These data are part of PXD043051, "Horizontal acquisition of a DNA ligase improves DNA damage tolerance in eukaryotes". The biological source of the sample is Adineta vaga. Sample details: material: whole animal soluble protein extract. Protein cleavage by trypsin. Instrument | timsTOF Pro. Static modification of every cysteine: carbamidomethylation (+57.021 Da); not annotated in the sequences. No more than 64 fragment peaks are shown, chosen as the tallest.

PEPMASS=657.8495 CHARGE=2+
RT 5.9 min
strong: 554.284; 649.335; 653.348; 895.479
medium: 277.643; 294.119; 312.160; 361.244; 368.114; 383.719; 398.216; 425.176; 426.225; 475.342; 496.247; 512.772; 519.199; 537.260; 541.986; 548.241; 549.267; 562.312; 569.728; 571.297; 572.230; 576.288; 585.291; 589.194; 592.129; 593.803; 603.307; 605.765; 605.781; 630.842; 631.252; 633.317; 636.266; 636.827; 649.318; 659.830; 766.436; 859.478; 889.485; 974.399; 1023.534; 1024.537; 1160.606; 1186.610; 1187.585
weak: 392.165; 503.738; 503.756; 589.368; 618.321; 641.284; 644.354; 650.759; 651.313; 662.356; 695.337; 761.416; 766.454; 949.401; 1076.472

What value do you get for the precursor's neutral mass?
M = (m/z − 1.00728) × 2 = 1313.684 Da.

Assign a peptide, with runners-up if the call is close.
KYQELVQHNR - 0.99

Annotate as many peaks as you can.
mz,ion
383.719,y6^2+
426.225,y3
503.756,y8-17^2+
537.260,y4-17
549.267,b4
554.284,y4
585.291,y9-17^2+
593.803,y9^2+
649.335,p-17^2+
653.348,y5
662.356,b5
761.416,b6
766.436,y6
889.485,b7
895.479,y7
1023.534,y8
1024.537,y8 isotope
1186.610,y9

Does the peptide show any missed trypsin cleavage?
Number missed: 1, directly after K1.

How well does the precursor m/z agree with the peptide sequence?
m/z calculated: 657.8493. Resulting error: +0.3 ppm.

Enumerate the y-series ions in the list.
y3, y4, y5, y6, y7, y8 and y9.

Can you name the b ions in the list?
b4, b5, b6 and b7.